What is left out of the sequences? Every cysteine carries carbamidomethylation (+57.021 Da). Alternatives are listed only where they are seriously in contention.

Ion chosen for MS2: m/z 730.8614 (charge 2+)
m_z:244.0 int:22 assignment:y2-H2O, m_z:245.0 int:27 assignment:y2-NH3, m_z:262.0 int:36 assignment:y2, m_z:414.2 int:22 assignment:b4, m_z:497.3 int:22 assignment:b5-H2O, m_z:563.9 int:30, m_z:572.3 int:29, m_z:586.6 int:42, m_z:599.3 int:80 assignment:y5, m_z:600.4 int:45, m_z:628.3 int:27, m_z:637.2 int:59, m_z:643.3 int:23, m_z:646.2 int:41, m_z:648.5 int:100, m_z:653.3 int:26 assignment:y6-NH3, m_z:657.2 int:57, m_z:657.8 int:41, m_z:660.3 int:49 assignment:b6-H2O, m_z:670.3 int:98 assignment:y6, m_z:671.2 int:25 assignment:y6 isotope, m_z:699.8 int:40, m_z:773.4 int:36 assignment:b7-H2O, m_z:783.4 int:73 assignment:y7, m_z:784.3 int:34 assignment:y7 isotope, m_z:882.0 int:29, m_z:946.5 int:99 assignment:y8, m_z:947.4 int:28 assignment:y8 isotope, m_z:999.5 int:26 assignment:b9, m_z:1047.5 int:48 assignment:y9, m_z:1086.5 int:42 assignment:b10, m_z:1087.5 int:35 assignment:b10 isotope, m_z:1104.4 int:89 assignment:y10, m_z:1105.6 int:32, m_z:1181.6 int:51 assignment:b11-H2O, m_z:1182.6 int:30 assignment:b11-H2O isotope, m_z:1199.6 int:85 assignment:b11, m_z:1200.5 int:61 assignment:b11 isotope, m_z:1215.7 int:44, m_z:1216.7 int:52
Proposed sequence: LGWGTYIAHSLNE, secure, 99%
Molecular formula: C67H97N17O20 | Theoretical neutral mass: 1459.7096 Da | Mass error: -0.9 ppm | Bonds covered: 9 of 12 | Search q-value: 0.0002 | Source protein: Uncharacterized protein PB24D3.07c (SPAPB24D3.07c, Q9C0Y7) | Location: 182-194 | Observed mass: 1459.708 Da | Residues the ladder does not order: L1-W3, N12-E13

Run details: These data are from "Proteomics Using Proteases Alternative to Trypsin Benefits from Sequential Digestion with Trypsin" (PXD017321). Sample organism: Schizosaccharomyces pombe OY26. Experimental condition: strain: oy26; material: whole cell lysate; extract: in-gel digest with GluC. Proteolysis was carried out with Glu-C. Instrument: LTQ Orbitrap Elite, CID. MS2 resolution: low (0.5 m/z tolerance).